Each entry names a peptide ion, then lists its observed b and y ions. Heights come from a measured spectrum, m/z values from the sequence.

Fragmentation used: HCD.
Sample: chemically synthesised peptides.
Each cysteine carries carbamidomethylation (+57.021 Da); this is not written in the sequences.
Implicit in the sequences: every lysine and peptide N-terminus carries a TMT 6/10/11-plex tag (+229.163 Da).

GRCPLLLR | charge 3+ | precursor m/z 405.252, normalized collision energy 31
175.119 100 y1
222.150 56 b2²⁺
287.192 5 b1
288.203 25 y2
302.165 31 b3²⁺
306.216 19 y5²⁺
350.692 4 b4²⁺
386.231 9 y6²⁺
401.287 87 y3
407.234 55 b5²⁺
443.293 18 b2
463.776 94 b6²⁺
464.281 47 y7²⁺
514.371 38 y4
520.318 39 b7²⁺
611.424 94 y5
771.455 21 y6
813.460 6 b5
926.544 9 b6
927.556 4 y7

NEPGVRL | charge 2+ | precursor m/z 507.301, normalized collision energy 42
132.102 9 y1
271.176 37 y5²⁺
288.203 6 y2
344.213 37 b1
441.753 11 b6²⁺
473.256 100 b2
541.346 78 y5
570.308 6 b3
627.330 87 b4
670.388 3 y6
726.398 23 b5

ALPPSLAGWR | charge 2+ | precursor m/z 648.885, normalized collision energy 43
175.119 25 y1
301.207 100 b1
361.198 3 y2
393.716 2 y7²⁺
414.291 56 b2
418.220 4 y3
442.243 3 y8²⁺
489.257 5 y4
511.344 3 b3
602.341 3 y5
689.373 4 y6
695.429 9 b5
786.426 11 y7
808.513 3 b6
879.550 2 b7
883.478 34 y8
936.572 2 b8
996.562 6 y9